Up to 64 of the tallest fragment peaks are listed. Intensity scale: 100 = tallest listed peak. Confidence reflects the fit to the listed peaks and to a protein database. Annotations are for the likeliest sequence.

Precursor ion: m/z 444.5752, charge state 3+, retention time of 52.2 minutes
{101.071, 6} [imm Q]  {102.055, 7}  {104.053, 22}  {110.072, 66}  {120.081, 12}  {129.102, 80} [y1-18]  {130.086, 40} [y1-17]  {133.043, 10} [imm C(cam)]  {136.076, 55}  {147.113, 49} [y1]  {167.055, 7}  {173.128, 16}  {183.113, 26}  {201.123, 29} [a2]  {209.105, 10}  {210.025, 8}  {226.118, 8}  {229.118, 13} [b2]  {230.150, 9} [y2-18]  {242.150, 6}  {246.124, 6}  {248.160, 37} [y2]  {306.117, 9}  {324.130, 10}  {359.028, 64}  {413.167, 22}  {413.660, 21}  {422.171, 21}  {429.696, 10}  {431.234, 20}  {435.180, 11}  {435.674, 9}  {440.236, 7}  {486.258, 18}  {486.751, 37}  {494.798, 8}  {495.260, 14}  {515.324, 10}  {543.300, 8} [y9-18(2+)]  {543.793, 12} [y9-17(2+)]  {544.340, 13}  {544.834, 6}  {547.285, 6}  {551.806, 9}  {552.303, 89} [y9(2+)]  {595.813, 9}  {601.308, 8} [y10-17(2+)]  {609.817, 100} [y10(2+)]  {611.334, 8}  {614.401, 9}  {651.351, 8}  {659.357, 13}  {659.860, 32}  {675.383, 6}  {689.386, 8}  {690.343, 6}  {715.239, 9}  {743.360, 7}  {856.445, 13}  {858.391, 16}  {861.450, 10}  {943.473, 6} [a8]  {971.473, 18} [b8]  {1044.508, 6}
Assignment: IDQRIC[Carbamidomethyl]NAITK (prob. 99%)
Modifications: carbamidomethylation on C6 | Chemical formula: C55H98N18O18S | Calculated mass: 1330.7027 Da | Precursor error: +0.8 ppm | Matched intensity: 41% | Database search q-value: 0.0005 | Observed mass: 1330.704 Da

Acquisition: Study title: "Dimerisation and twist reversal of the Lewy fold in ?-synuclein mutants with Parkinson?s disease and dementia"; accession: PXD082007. The sample derives from Homo sapiens. The sample: material: brain; extract: sarkosyl-insoluble fraction; clinical group: Parkinson's disease; method: label-free LC-MS/MS, Q Exactive Plus. The proteins had been digested by trypsin. The spectra were recorded with HCD fragmentation.